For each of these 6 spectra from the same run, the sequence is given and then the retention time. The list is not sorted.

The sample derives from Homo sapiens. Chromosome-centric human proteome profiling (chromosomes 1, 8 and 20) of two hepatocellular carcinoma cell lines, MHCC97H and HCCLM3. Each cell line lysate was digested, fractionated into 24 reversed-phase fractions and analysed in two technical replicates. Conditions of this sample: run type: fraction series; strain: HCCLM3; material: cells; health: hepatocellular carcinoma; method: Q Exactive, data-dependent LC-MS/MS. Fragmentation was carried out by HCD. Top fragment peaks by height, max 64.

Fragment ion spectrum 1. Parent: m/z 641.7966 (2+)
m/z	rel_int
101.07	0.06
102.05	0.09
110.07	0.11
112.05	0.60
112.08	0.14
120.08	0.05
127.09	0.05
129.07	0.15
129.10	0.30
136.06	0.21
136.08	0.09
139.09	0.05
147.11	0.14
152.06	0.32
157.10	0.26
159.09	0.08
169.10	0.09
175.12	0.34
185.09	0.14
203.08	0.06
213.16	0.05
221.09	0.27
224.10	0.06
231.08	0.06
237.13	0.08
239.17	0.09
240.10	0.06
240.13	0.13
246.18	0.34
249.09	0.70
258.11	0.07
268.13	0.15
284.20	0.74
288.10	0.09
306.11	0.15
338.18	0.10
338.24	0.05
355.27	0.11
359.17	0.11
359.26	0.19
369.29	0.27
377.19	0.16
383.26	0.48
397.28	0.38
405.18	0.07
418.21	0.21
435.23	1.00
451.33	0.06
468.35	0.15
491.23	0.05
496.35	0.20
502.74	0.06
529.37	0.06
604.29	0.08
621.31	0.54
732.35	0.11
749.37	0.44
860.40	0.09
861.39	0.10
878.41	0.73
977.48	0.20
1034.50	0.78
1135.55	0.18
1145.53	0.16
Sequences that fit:
1. M[Oxidation]TGVEQWPYR (prob. 99%)
Identified fragments:
ion	m/z
y3+	435.23
y8+	1034.50
y6+	878.41
b2+	249.09
y4+	621.31
y5+	749.37
y1+	175.12
internal-GV-CO	129.10
a2+	221.09
internal-GV	157.10
y3-NH3+	418.21
y7+	977.48
y9+	1135.55
a4+	377.19
b3+	306.11
b2-CH4SO+	185.09
y5-NH3+	732.35
y2+	338.18
y6-NH3+	861.39
y6-H2O+	860.40
Imm-Y	136.08
b3-H2O+	288.10
Imm-E	102.05
Imm-W	159.09
y4-NH3+	604.29
b4+	405.18
internal-EQ	258.11
internal-EQ-H2O	240.10
Imm-Q	101.07
b2-H2O+	231.08
Eluted at 30.4 min

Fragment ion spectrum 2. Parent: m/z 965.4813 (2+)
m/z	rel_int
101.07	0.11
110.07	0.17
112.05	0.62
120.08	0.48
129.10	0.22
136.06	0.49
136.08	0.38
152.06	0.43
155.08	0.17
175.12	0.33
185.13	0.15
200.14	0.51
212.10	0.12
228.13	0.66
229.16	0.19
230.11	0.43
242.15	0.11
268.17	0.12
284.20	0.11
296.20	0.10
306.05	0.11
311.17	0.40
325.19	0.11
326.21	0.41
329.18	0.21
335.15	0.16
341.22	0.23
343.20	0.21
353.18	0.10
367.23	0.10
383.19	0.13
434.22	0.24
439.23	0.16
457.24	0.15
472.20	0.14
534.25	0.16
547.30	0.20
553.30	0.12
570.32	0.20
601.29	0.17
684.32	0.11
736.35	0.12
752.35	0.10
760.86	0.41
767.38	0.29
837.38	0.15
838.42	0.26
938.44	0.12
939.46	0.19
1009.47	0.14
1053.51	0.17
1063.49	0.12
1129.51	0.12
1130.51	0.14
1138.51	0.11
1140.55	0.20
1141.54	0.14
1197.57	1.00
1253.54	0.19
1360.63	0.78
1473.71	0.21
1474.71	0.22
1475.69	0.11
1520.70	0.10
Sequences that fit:
1. NLTQLYGSNTAGYIVC[Carbamidomethyl]R (prob. 99%)
Identified fragments:
ion	m/z
y11+	1197.57
y12+	1360.63
b2+	228.13
a2+	200.14
internal-TQ	230.11
b3-H2O+	311.17
Imm-Y	136.08
y1+	175.12
y6+	767.38
y7+	838.42
y3+	434.22
y13+ 13C	1474.71
b3+	329.18
internal-LTQ	343.20
y13+	1473.71
y4+	547.30
b5+	570.32
y10+	1140.55
y8+	939.46
y9+	1053.51
y2+	335.15
b4-H2O+	439.23
b4+	457.24
internal-TQ-H2O	212.10
b5-NH3+	553.30
Imm-Q	101.07
internal-LTQ-H2O	325.19
internal-QL	242.15
Eluted at 38.9 min

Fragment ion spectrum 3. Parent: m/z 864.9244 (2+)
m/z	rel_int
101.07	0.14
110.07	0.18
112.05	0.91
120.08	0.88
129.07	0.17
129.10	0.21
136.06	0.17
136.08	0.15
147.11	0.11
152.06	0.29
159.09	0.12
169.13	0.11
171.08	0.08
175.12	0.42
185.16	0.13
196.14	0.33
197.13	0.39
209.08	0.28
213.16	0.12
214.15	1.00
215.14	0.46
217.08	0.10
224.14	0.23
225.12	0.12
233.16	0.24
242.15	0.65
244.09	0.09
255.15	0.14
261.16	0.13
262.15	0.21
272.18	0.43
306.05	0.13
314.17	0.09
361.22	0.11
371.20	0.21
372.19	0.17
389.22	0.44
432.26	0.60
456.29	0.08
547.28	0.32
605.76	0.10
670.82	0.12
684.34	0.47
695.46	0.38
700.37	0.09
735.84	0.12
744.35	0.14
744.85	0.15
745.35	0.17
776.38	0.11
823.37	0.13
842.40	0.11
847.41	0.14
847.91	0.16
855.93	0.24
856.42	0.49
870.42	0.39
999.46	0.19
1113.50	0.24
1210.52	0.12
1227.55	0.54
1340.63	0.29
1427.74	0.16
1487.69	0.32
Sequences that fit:
1. QIFINNEWHDAVSR (prob. 99%)
Identified fragments:
ion	m/z
a2+	214.15
Imm-F	120.08
b2+	242.15
y4+	432.26
y10+	1227.55
p-NH3++	856.42
y6+	684.34
b3+	389.22
y1+	175.12
y7+	870.42
y12+	1487.69
y5+	547.28
y11+	1340.63
y9+	1113.50
internal-IF-CO	233.16
b2-H2O+	224.14
b3-H2O+	371.20
y2+	262.15
y8+	999.46
Imm-H	110.07
b3-NH3+	372.19
y12++ 13C2	745.35
y12++ 13C	744.85
y12++	744.35
a1+	101.07
internal-IF	261.16
Imm-W	159.09
b2-NH3+	225.12
y12-NH3++	735.84
y10-NH3+	1210.52
y11++	670.82
y3+	361.22
b7-NH3+	842.40
y10-NH3++	605.76
internal-NE	244.09
Eluted at 36.1 min

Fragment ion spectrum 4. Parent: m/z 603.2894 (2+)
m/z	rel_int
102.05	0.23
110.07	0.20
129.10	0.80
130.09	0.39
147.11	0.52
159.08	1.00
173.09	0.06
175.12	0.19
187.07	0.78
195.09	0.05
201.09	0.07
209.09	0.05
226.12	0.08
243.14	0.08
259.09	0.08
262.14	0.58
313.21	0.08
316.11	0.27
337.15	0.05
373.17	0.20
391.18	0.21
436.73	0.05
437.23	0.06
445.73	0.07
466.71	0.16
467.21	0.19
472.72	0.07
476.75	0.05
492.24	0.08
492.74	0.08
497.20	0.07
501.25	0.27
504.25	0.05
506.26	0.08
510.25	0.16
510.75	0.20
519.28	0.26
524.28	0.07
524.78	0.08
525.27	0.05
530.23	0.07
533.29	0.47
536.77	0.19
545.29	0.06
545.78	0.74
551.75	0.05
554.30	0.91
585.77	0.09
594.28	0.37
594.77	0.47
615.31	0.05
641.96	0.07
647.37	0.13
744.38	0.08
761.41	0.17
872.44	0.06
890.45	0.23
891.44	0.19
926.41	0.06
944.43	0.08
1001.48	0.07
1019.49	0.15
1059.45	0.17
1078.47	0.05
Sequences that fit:
1. DAEENKKEDK (prob. 90%)
Identified fragments:
ion	m/z
a2+	159.08
y1-H2O+	129.10
b2+	187.07
y9++	545.78
y2+	262.14
y1+	147.11
p-NH3++	594.77
y1-NH3+	130.09
p-H2O++	594.28
b3+	316.11
y8-H2O++	501.25
y4+	519.28
y7+	890.45
Imm-E	102.05
y3+	391.18
y3-H2O+	373.17
y8++ 13C	510.75
y9-H2O++	536.77
b9+	1059.45
y6+	761.41
y8++	510.25
y8+	1019.49
y5+	647.37
b8+	944.43
internal-EE	259.09
y6-NH3+	744.38
internal-NK	243.14
b9++	530.23
b8++	472.72
y8-H2O+	1001.48
internal-AE	201.09
y7++	445.73
y7-H2O+	872.44
b8-H2O+	926.41
internal-AE-CO	173.09
y7-H2O++	436.73
Eluted at 6.5 min

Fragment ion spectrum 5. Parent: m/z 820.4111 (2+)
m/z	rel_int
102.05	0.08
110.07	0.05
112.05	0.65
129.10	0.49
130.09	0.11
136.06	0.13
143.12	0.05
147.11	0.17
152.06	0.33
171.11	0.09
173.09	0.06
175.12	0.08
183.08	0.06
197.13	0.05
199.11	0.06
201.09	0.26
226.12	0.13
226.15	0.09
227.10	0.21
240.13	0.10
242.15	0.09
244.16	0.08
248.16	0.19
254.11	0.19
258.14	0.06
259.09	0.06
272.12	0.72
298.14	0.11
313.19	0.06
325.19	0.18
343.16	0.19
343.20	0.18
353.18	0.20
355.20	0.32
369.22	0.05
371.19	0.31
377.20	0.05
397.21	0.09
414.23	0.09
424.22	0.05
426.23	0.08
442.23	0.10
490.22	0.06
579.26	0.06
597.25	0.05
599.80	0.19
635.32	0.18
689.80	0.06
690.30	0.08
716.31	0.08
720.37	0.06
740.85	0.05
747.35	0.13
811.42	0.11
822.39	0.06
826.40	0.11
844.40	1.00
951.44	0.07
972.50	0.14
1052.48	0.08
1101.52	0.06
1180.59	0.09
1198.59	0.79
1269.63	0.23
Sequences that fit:
1. EAAVAPEKPPASDETK (prob. 99%)
Identified fragments:
ion	m/z
y8+	844.40
y11+	1198.59
b3+	272.12
y1-H2O+	129.10
internal-PEK	355.20
b4+	371.19
b2+	201.09
y12+	1269.63
internal-PE	227.10
b4-H2O+	353.18
y11++	599.80
y2+	248.16
b3-H2O+	254.11
a4+	343.20
y12++	635.32
y1+	147.11
y9+	972.50
y7+	747.35
internal-APE	298.14
y8-H2O+	826.40
y1-NH3+	130.09
b5+	442.23
internal-EK-H2O	240.13
internal-AAV	242.15
internal-AV	171.11
internal-KP	226.15
y11-H2O+	1180.59
internal-VAPE	397.21
a5+	414.23
a1+	102.05
internal-APEK	426.23
internal-PE-CO	199.11
internal-AAVA	313.19
y14++	720.37
y5+	579.26
internal-EK	258.14
a2+	173.09
b2-H2O+	183.08
b5-H2O+	424.22
internal-AV-CO	143.12
y3+	377.20
internal-PPASDE	597.25
Eluted at 16.6 min

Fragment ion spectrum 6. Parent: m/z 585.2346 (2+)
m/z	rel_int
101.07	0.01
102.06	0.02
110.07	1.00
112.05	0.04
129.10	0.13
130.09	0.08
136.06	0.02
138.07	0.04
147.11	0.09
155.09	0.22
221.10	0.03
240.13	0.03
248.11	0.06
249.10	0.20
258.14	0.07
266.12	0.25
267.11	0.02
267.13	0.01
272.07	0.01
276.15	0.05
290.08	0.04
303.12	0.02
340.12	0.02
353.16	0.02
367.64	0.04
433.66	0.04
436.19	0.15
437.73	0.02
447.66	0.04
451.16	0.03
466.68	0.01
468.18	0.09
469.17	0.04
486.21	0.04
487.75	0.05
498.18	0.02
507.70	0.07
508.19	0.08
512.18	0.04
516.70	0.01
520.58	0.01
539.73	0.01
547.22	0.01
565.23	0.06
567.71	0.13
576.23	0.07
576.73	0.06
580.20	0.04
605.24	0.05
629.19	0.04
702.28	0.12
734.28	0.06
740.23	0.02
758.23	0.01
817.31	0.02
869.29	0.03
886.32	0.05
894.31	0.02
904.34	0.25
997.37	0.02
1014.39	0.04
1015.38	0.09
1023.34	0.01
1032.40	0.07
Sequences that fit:
1. HQSDHEC[Carbamidomethyl]EK (prob. 99%)
Identified fragments:
ion	m/z
Imm-H	110.07
b2+	266.12
y7+	904.34
b2-NH3+	249.10
y3+	436.19
y1-H2O+	129.10
y5+	702.28
y1+	147.11
y8-NH3+	1015.38
b4+	468.18
y1-NH3+	130.09
y8-NH3++	508.19
y2-H2O+	258.14
y8-H2O++	507.70
y8+	1032.40
p-H2O++	576.23
b2-H2O+	248.11
b6+	734.28
y4+	565.23
y2+	276.15
b5+	605.24
internal-SDHE	469.17
internal-EC[Carbamidomethyl]	290.08
b7++	447.66
b6++	367.64
y8-H2O+	1014.39
b8++	512.18
b4-NH3+	451.16
b5++	303.12
b3+	353.16
internal-HE	267.11
y6+	817.31
Imm-E	102.06
b7+	894.31
internal-SDH	340.12
Imm-Q	101.07
y4-H2O+	547.22
internal-EC[Carbamidomethyl]-H2O	272.07
y8++	516.70
Eluted at 6.9 min